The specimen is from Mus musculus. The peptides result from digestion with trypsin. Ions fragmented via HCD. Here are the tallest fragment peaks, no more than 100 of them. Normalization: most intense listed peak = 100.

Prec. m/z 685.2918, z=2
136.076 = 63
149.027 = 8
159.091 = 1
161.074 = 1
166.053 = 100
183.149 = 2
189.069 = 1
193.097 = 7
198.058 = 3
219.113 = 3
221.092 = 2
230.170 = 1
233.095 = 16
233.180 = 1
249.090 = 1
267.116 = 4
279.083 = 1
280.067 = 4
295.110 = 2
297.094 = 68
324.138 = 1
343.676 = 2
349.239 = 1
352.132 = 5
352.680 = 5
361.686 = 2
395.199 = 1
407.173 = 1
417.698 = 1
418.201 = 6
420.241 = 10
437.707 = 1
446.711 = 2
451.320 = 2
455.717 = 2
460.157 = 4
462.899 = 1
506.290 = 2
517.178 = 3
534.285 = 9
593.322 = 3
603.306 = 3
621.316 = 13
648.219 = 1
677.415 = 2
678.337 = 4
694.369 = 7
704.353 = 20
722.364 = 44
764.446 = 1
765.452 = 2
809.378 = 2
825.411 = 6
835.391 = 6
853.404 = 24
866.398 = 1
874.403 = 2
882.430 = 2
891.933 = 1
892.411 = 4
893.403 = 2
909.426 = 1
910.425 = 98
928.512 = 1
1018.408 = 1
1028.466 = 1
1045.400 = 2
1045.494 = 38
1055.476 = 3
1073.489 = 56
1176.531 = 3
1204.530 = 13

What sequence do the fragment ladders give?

For the precursor at m/z 685.2918 in charge state 2+, the neutral mass is 1368.569 Da.

The y ladder begins at 19.018 (water plus a proton) and is read from the C-terminus:
y1 166.053: +147.035 = M(+15.99)
y2 297.094: +131.041 = M
y3 460.157: +163.063 = Y
y4 517.178: +57.021 = G
y5 648.219: +131.041 = M
From the last y ion to the whole peptide (MH+): 721.36 = an unresolved gap

The b-ion series, read from the N-terminus, with a start of 1.007 (one proton):
b1 420.241: +419.234 = D with the terminal +304.21
b2 534.285: +114.044 = N
b3 621.316: +87.031 = S
b4 722.364: +101.048 = T
b5 853.404: +131.040 = M
b6 910.425: +57.021 = G
b7 1073.489: +163.064 = Y
b8 1204.530: +131.041 = M
Interval from the last b ion to the full peptide (MH+ less H2O): 147.04 = M(+15.99)

The matched peptide is (+304.21)-DNSTMGYMM(+15.99), calculated mass 1368.568 Da.

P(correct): 0.99
Identified fragments: {"136.076": "imm(Y)", "161.074": "int(MG-CO)", "166.053": "y1", "189.069": "int(MG)", "193.097": "int(GY-CO)", "221.092": "int(GY)", "233.095": "y2-CH4SO", "267.116": "int(YM-CO)", "279.083": "y2-H2O", "295.110": "int(YM)", "297.094": "y2", "352.132": "int(MGY)", "420.241": "b1", "460.157": "y3", "506.290": "a2", "517.178": "y4", "534.285": "b2", "593.322": "a3", "603.306": "b3-H2O", "621.316": "b3", "648.219": "y5", "694.369": "a4", "704.353": "b4-H2O", "722.364": "b4", "825.411": "a5", "835.391": "b5-H2O", "853.404": "b5", "882.430": "a6", "892.411": "b6-H2O", "893.403": "b6-NH3", "910.425": "b6", "1045.494": "a7", "1055.476": "b7-H2O", "1073.489": "b7", "1176.531": "a8", "1204.530": "b8"}